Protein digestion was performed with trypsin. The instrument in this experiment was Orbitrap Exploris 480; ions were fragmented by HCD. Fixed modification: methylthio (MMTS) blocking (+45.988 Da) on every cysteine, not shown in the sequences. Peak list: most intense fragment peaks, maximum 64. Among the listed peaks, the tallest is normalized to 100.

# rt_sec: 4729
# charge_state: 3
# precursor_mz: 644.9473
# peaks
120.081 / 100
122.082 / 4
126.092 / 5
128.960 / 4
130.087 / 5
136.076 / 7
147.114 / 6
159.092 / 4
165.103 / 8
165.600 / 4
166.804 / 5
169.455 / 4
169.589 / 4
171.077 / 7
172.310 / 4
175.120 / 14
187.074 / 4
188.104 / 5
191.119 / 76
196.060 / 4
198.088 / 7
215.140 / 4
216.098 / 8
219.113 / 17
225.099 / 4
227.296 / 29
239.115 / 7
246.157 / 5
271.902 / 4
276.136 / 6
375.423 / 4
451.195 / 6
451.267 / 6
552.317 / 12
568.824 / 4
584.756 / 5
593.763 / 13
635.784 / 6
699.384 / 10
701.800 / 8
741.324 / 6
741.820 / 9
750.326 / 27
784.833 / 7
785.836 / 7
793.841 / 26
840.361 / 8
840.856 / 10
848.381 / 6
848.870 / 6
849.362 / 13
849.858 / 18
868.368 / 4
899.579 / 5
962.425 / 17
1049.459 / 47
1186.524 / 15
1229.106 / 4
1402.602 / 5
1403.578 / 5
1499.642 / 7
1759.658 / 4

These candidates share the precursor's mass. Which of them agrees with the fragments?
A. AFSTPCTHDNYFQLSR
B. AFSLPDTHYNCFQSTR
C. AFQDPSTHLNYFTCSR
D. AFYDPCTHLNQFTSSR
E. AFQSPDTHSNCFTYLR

E, i.e. AFQSPDTHSNCFTYLR. Matched b and y fragment ions: 2 for A, 4 for B, 6 for C, 2 for D and 15 for E.

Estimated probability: 99%
Annotated peaks: 120.081 (immonium F) | 136.076 (immonium Y) | 175.120 (y1) | 188.104 (internal QS-28) | 191.119 (a2) | 198.088 (internal QS-18) | 216.098 (internal QS) | 219.113 (b2) | 225.099 (internal HS) | 239.115 (internal TH) | 276.136 (internal FQ) | 451.195 (internal PDTH) | 451.267 (y3) | 552.317 (y4) | 584.756 (y9-18^2+) | 593.763 (y9^2+) | 699.384 (y5) | 701.800 (y11^2+) | 741.324 (y12-18^2+) | 741.820 (y12-17^2+) | 750.326 (y12^2+) | 784.833 (y13-18^2+) | 793.841 (y13^2+) | 848.381 (y6) | 848.870 (y14-18^2+) | 849.362 (y14-17^2+) | 849.858 (y14-17^2+ isotope) | 962.425 (y7) | 1049.459 (y8) | 1186.524 (y9) | 1402.602 (y11) | 1499.642 (y12)